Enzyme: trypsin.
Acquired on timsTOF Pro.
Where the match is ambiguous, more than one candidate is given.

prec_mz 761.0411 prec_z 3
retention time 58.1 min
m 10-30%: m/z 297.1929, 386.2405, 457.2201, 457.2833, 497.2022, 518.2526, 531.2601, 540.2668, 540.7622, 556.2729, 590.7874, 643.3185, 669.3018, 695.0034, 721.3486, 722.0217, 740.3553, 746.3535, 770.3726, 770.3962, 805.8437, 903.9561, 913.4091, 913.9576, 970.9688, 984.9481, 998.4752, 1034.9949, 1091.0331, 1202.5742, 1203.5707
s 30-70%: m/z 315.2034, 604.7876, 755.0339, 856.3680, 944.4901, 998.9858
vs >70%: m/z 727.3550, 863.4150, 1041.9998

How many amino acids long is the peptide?
The peptide has 21 residues.

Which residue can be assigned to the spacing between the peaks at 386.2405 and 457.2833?
The peaks are 71.0428 apart, matching alanine (A) with residue mass 71.0371.

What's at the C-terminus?
The residue is lysine (K).

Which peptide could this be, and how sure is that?
TPSGNVWVTHEEMENLAAPAK
Conf.: 0.99
Other candidates: -

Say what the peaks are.
y3 315.20; y4 386.24; y5 457.28; y9 944.49; y11 1202.57; y14^2+ 770.37; y15^2+ 863.42; y18^2+ 998.48; y19^2+ 1042.00; y19^3+ 695.00; y20^3+ 727.36; b6 556.27; b10^2+ 540.27; b11^2+ 604.79; b12^2+ 669.30; b15^2+ 856.37; y3-18 297.19; y16-18^2+ 903.96; b10-18^2+ 531.26; parent-18^3+ 755.03; internal GNVW 457.22; internal THEE 497.20; y11 13C 1203.57